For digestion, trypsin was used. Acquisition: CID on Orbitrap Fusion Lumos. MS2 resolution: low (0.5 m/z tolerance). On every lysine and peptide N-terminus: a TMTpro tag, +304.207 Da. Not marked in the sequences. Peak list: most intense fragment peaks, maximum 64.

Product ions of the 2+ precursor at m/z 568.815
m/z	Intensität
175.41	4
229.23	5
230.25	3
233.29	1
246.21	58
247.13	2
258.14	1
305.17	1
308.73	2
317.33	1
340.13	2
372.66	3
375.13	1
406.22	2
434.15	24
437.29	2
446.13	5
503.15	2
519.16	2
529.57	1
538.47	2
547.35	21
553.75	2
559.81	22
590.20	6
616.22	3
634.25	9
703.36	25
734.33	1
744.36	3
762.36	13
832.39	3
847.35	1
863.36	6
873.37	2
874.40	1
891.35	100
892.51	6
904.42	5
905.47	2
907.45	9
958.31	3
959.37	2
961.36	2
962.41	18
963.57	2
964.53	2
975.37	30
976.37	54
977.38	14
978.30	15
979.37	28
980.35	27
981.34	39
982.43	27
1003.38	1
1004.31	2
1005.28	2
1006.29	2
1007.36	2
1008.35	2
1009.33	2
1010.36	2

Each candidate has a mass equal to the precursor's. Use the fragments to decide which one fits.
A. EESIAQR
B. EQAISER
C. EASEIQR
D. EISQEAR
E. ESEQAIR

Choice D (EISQEAR).

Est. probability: 0.99
Fragment ions: y2 (246.21), a1 (406.22), b1 (434.15), b2 (547.35), prec-H2O^2 (559.81), y5 (590.20), b3-H2O (616.22), b3 (634.25), y6 (703.36), b4-H2O (744.36), b4 (762.36), a5 (863.36), b5 (891.35), b5 iso1 (892.51), b6 (962.41), b6 iso1 (963.57)